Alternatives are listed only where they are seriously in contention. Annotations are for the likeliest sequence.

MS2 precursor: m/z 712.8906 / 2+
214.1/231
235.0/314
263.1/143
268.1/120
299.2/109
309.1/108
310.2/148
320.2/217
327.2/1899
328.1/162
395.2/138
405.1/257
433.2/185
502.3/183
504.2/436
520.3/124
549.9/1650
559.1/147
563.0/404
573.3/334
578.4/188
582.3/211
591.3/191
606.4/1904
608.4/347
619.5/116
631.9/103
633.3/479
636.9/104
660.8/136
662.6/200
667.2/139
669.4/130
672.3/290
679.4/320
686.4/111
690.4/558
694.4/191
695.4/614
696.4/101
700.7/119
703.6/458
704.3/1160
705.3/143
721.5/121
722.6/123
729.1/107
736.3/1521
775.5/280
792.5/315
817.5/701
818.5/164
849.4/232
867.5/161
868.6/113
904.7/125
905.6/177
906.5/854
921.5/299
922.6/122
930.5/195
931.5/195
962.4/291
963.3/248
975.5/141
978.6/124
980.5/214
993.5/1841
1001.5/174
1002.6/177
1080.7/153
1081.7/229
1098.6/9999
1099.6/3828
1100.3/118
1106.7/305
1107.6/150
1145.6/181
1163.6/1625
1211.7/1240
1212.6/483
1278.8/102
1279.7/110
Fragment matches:
504.2 → y5+
633.3 → y6+ +E
704.3 → y7+ +A
817.5 → y8+ +I
1098.6 → y11+ +PAL
549.9 → y11++
1211.7 → y12+ +I
606.4 → y12++
214.1 → b2+ +NV
327.2 → b3+ +I
608.4 → b6+ +PAL
792.5 → b8+ +IA
921.5 → b9+ +E
1106.7 → b11+ +GQ
1163.6 → b12+ +G
1081.7 → y11-NH3+
775.5 → b8-NH3+
705.3 → y7+ isotope
818.5 → y8+ isotope
922.6 → b9+ isotope
1099.6 → y11+ isotope
1107.6 → b11+ isotope
1212.6 → y12+ isotope
Sequence: NVIPALIAEGQGDK (confident)
Modifications: none
Chemical formula: C62H105N17O21
Calculated monoisotopic mass: 1423.7671 Da
Precursor error: -0.3 ppm
Cleavages seen: 8 of 13
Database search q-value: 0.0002
Order taken from the database: N1-V2, P4-L6, G10-Q11, D13-K14

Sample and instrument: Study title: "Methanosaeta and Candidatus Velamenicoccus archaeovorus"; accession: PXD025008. The sample: run type: fraction series; organism: Methanosaeta and Candidatus Velamenicoccus archaeovorus (enrichment culture); material: cells; medium: methanogenic medium with limonene as carbon source; extract: 10 000 S pellet (10kS cells); fraction: gel slice 02. Enzyme used for proteolysis: trypsin. Data were collected with CID fragmentation on LTQ Orbitrap Velos. Fragment masses are of low resolution, good to about 0.5 m/z.